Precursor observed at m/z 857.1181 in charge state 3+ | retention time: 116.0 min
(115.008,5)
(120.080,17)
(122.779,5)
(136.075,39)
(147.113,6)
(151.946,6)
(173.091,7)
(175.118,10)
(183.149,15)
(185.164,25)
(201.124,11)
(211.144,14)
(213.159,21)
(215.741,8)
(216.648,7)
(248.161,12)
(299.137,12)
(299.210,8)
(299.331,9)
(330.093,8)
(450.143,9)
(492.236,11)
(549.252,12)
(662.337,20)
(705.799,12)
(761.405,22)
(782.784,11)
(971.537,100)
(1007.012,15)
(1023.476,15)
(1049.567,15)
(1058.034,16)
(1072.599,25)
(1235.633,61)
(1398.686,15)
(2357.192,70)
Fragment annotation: y1 (147.11), y2 (248.16), y4 (492.24), y5 (549.25), y6 (662.34), y7 (761.41), y9 (971.54), y10 (1072.60), y18^2 (1007.01), y22 (2357.19), b2 (213.16), b12 (1235.63), b13 (1398.69), a2 (185.16), internal TA (173.09), internal PI-28 (183.15), internal VT (201.12), internal PI (211.14), imm(Y) (136.08)
Top hit: VLTAATQLQATDYVTPIVLGDETK with a sodium ion in place of a proton (+21.982 Da) (unlocalised) (prob. 0.90)
Source protein: Phosphate acetyltransferase (pta, P65862)
Residues: 29-52
Organism: Staphylococcus aureus

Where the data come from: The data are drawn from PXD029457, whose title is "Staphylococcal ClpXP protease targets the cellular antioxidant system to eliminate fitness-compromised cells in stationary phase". The sample material stems from Staphylococcus aureus. Protease used: trypsin. Mass spectrometer: Orbitrap Fusion Lumos.